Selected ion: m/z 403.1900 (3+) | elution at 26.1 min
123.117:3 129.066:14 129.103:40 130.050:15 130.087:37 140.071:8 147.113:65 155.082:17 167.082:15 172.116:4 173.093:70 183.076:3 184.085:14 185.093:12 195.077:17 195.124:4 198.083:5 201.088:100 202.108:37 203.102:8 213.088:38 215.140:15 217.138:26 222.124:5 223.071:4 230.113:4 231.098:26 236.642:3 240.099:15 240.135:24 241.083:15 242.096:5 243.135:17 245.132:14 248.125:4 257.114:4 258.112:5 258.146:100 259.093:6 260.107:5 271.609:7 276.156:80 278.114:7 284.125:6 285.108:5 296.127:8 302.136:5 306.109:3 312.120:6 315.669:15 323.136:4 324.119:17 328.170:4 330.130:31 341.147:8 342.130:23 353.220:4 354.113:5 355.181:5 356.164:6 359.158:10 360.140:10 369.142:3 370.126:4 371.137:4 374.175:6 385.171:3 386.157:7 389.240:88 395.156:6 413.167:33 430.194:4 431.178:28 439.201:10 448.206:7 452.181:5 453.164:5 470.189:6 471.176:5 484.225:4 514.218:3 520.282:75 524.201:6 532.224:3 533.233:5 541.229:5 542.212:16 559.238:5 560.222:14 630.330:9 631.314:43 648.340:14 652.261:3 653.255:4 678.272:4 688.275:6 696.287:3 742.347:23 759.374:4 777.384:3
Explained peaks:
147.113,y1
276.156,y2
389.240,y3
195.124,y3(2+)
520.282,y4
648.340,y5
777.384,y6
201.088,b2
330.130,b3
431.178,b4
560.222,b5
688.275,b6
129.103,y1-H2O
130.087,y1-NH3
258.146,y2-H2O
630.330,y5-H2O
631.314,y5-NH3
315.669,y5-H2O(2+)
759.374,y6-H2O
183.076,b2-H2O
312.120,b3-H2O
413.167,b4-H2O
542.212,b5-H2O
173.093,a2
302.136,a3
532.224,a5
203.102,int ET-CO
213.088,int ET-H2O
215.140,int IE-CO
217.138,int MI-CO
231.098,int ET
241.083,int EE-H2O
243.135,int IE
245.132,int MI
259.093,int EE
260.107,int QM
341.147,int TEQ-H2O
342.130,int EET-H2O
356.164,int MIE-H2O
359.158,int TEQ
360.140,int EET
374.175,int MIE
Sequences that fit: {"AEETEQMIEK": "very high, 99%"}
Formula: C49H82N12O21S; Calculated mass: 1206.5438 Da; Mass error: +3.6 ppm; Intensity explained: 72%; Protein match: Synaptic vesicle membrane protein VAT-1 homolog-like (VAT1L, Q9HCJ6); Position in protein: 9-18

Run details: Sample origin: Homo sapiens. Digest: trypsin. Dissociation method: HCD.